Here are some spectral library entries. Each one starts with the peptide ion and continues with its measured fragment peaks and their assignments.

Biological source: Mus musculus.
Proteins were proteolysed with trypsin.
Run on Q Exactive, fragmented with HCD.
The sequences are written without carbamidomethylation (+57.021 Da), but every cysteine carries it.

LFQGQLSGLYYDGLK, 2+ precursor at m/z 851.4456
120.081 : 81 (imm. F)
122.138 : 16
128.898 : 15
129.102 : 29 (y1-H2O)
130.086 : 20 (y1-NH3)
136.076 : 38 (imm. Y)
142.400 : 13
147.113 : 57 (y1)
147.565 : 14
156.081 : 14
173.129 : 25
180.102 : 19
186.087 : 31
201.124 : 28
215.139 : 22
228.134 : 21
233.165 : 68 (a2)
257.125 : 21
261.160 : 38 (b2)
262.087 : 25
273.096 : 20
277.270 : 23
278.863 : 21
284.161 : 21
294.764 : 24
297.118 : 44
299.173 : 26 (GQL internal)
314.145 : 35 (QGQ internal)
317.217 : 29 (y3)
439.239 : 27
490.883 : 23
560.525 : 27
589.389 : 25
595.310 : 45 (y5)
667.327 : 33
730.443 : 39
758.368 : 47 (y6)
772.401 : 88
806.035 : 27
887.430 : 47
928.472 : 71 (y8)
987.117 : 33
1015.516 : 100 (y9)
1113.590 : 55
1129.606 : 37
1155.687 : 35
1313.670 : 58 (y12)
1754.907 : 43
Conf.: 99%

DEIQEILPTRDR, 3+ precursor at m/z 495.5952
112.087 : 7 (imm. R-NH3)
120.081 : 20
123.396 : 7
129.066 : 7
129.102 : 7
130.086 : 9
136.075 : 10
143.118 : 8
147.112 : 10
157.097 : 37
157.133 : 9
175.119 : 55 (y1)
181.060 : 22
183.149 : 22 (LP-CO internal)
185.092 : 32
185.164 : 19
199.071 : 11
211.145 : 7 (LP internal)
215.141 : 10
217.082 : 67 (a2)
225.124 : 6
240.096 : 7 (QE-H2O internal)
242.150 : 16 (IQ internal)
245.076 : 82 (b2)
258.107 : 11 (QE internal)
280.166 : 7
298.175 : 14
312.155 : 8
314.166 : 6 (y5-NH3 2+)
322.675 : 24 (y5 2+)
354.166 : 7
355.661 : 7
369.214 : 9
371.192 : 12 (EIQ internal)
379.219 : 27 (y6 2+)
435.761 : 28 (y7 2+)
438.766 : 7
451.757 : 20
476.238 : 17
484.747 : 14
485.249 : 16
486.265 : 6
491.274 : 7 (y8-H2O 2+)
492.292 : 22
500.282 : 48 (y8 2+)
541.297 : 6
546.788 : 7
555.306 : 11 (y9-H2O 2+)
555.797 : 38 (y9-NH3 2+)
564.312 : 100 (y9 2+)
603.334 : 8
620.853 : 70 (y10 2+)
621.352 : 77 (y10 2+ iso1)
622.336 : 15
626.339 : 9 (y5-H2O)
627.321 : 16 (y5-NH3)
644.347 : 14 (y5)
690.869 : 7
692.374 : 76
702.425 : 7
805.453 : 32
825.437 : 6
953.508 : 6
1066.599 : 7
Conf.: 99%

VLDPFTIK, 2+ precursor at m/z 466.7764
68.484 : 1
70.066 : 12 (imm. P)
72.081 : 59 (imm. V)
72.086 : 2
75.056 : 4
84.081 : 3 (imm. K-NH3)
86.097 : 40 (imm. L/I)
91.783 : 5
120.081 : 100 (imm. F)
129.102 : 4 (y1-H2O)
130.086 : 2 (y1-NH3)
131.118 : 1
143.118 : 56
143.129 : 2
147.112 : 8 (y1)
169.133 : 6
171.113 : 21
185.165 : 51 (a2)
185.181 : 2
197.128 : 8
201.123 : 1 (LD-CO internal)
213.087 : 1 (DP internal)
213.160 : 15 (b2)
217.133 : 6 (PF-CO internal)
229.118 : 1 (LD internal)
245.129 : 7 (PF internal)
245.164 : 2
260.196 : 3 (y2)
273.160 : 3
274.121 : 4
289.133 : 2
292.133 : 1
303.185 : 2 (y5 2+)
307.143 : 17
308.677 : 35
308.713 : 1
310.213 : 5
318.181 : 2
328.189 : 3 (b3)
344.198 : 2
346.175 : 5 (PFT internal)
361.243 : 5 (y3)
375.342 : 1
382.211 : 11
420.227 : 17
441.251 : 2
442.249 : 3
443.193 : 3
450.333 : 1
457.281 : 1
459.257 : 1 (PFTI internal)
461.203 : 3 (DPFT internal)
470.240 : 2
508.312 : 2 (y4)
519.295 : 10
525.336 : 1
556.275 : 3
587.355 : 1 (y5-H2O)
605.365 : 23 (y5)
616.347 : 36
702.382 : 1 (y6-H2O)
720.393 : 9 (y6)
763.416 : 7
833.469 : 3 (y7)
Conf.: 90%

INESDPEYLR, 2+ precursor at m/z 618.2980
86.097 : 100 (imm. L/I)
87.056 : 8 (imm. N)
91.779 : 9
91.784 : 11
101.071 : 13
103.377 : 5
110.071 : 19
113.731 : 6
115.087 : 7
129.102 : 12
130.086 : 7
136.076 : 11 (imm. Y)
147.113 : 12
173.218 : 6
175.118 : 20 (y1)
183.113 : 13
200.139 : 11 (a2)
203.957 : 5
211.107 : 9 (b2-NH3)
211.179 : 7
216.097 : 6 (NE-CO internal)
223.108 : 6
224.567 : 6
226.082 : 6 (NE-H2O internal)
226.119 : 20
228.134 : 25 (b2)
244.093 : 16 (NE internal)
246.129 : 7
285.134 : 11
325.184 : 7
357.173 : 8 (b3)
420.241 : 6
427.181 : 6 (b4-NH3)
451.263 : 8 (y3)
677.359 : 78 (y5)
727.396 : 7
792.382 : 10 (y6)
879.409 : 13 (y7)
910.408 : 8
1008.450 : 19 (y8)
1009.466 : 20
1122.499 : 8 (y9)
Conf.: 99%

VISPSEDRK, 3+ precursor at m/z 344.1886
72.081 : 60 (imm. V)
74.061 : 6 (y1 2+)
84.045 : 12 (imm. E-H2O)
84.081 : 25 (imm. K-NH3)
86.097 : 100 (imm. L/I)
91.783 : 4
101.071 : 5
102.055 : 10 (imm. E)
105.034 : 21
110.071 : 4
112.087 : 5 (imm. R-NH3)
115.087 : 19
116.071 : 5
127.087 : 12
129.102 : 25 (y1-H2O)
130.086 : 7 (y1-NH3)
136.076 : 4
143.081 : 16
147.113 : 12 (y1)
155.081 : 7
157.097 : 22
159.077 : 9
163.075 : 77
173.092 : 13
173.129 : 20
175.119 : 22
183.113 : 8
185.092 : 11
185.165 : 26 (a2)
201.086 : 9
201.123 : 22
213.160 : 5 (b2)
215.139 : 6
226.119 : 5
244.165 : 9
246.156 : 18
257.160 : 8
258.145 : 5
276.155 : 4
287.147 : 7
299.686 : 5
301.162 : 8
303.213 : 4 (y2)
317.661 : 5 (y5 2+)
335.188 : 8
366.188 : 37 (y6 2+)
375.199 : 10
391.180 : 4
400.696 : 7 (y7-H2O 2+)
403.209 : 5
409.702 : 17 (y7 2+)
436.731 : 7
437.234 : 9
442.722 : 4 (b8 2+)
444.293 : 11
467.254 : 4
488.288 : 15
503.281 : 7
513.314 : 7
545.339 : 16
573.288 : 8
575.309 : 5
634.313 : 16 (y5)
731.371 : 7 (y6)
Conf.: 98%

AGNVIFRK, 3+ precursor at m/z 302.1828
69.070 : 2
70.066 : 6
72.081 : 13 (imm. V)
74.061 : 10 (y1 2+)
84.045 : 4
84.081 : 9 (imm. K-NH3)
86.097 : 100 (imm. L/I)
86.118 : 2
87.056 : 3 (imm. N)
88.040 : 2
101.071 : 4 (a2)
102.055 : 1
104.053 : 4
112.087 : 2 (imm. R-NH3)
116.071 : 1
120.081 : 3 (imm. F)
127.050 : 4
129.066 : 4 (b2)
129.102 : 8 (y1-H2O)
130.065 : 2
130.086 : 12 (y1-NH3)
132.081 : 2
141.102 : 13
143.118 : 2
147.113 : 20 (y1)
155.045 : 3
157.133 : 3
158.093 : 1
159.091 : 4
170.060 : 1
172.072 : 13 (GN internal)
173.129 : 1
175.119 : 19
185.165 : 2
186.123 : 5
187.087 : 3
187.144 : 4
197.128 : 13
201.123 : 2
215.139 : 4
225.123 : 2
226.119 : 3
237.111 : 3
243.110 : 2 (b3)
244.166 : 4
260.196 : 7
271.140 : 2 (GNV internal)
272.175 : 5
286.150 : 1
288.203 : 3
304.161 : 20
322.187 : 4
326.172 : 3
331.720 : 2 (y5 2+)
339.202 : 2
361.245 : 6
393.247 : 1
414.246 : 2
417.250 : 4 (y7 2+)
435.277 : 2
450.282 : 8 (y3)
490.241 : 34
563.366 : 8 (y4)
662.435 : 2 (y5)
Conf.: 99%